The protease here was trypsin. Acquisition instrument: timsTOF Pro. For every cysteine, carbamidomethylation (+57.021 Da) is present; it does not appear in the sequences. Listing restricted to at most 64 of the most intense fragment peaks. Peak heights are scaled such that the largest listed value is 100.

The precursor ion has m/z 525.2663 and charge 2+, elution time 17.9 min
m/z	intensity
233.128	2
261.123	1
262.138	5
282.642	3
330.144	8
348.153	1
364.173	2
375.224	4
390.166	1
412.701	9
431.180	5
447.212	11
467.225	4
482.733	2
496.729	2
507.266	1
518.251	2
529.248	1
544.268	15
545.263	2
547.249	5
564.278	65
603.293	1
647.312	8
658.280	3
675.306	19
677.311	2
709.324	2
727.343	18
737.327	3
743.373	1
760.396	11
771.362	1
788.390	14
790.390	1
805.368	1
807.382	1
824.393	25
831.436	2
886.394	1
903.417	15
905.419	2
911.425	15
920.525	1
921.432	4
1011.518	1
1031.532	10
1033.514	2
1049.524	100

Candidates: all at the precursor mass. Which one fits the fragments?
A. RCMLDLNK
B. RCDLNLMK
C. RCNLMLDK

Answer: C
Tally of matched b and y ions: 2 for A, 3 for B and 8 for C.

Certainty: very strong, 99%
Labelled peaks:
262.138	y2+
375.224	y3+
431.180	b3+
447.212	y7++
544.268	b4+
647.312	a5+
658.280	b5-NH3+
675.306	b5+
760.396	a6+
771.362	b6-NH3+
788.390	b6+
886.394	b7-NH3+
903.417	b7+
1049.524	precursor+